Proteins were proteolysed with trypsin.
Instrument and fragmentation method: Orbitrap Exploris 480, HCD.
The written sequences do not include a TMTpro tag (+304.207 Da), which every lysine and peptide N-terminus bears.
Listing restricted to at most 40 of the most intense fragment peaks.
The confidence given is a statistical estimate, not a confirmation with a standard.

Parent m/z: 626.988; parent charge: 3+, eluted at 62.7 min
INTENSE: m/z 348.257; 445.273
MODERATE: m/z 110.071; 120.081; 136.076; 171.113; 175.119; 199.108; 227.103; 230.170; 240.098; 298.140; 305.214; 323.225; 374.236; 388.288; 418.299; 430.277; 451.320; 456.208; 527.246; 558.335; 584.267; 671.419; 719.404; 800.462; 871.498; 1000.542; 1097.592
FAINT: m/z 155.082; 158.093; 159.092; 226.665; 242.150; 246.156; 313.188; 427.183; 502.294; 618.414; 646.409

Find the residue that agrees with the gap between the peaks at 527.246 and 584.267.
The residue mass of glycine (G) is 57.021, which matches the gap of 57.021.

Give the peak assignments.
{"y_1 +R": 175.119, "y_2 +A": 246.156, "y_4 +AL": 430.277, "y_5 +Q": 558.335, "y_6 +L": 671.419, "y_7 +E": 800.462, "y_8 +A": 871.498, "y_9 +E": 1000.542, "y_10 +P": 1097.592, "b_1 +C[+47.9847]": 456.208, "b_2 +A": 527.246, "b_3 +G": 584.267, "y_1-NH3": 158.093, "int PEA": 298.140, "int LQA": 313.188, "int PEAE": 427.183, "tag ion": 305.214}

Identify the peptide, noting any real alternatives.
#1 C[+47.9847]AGPTPEAELQALAR 0.90

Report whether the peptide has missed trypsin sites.
Zero.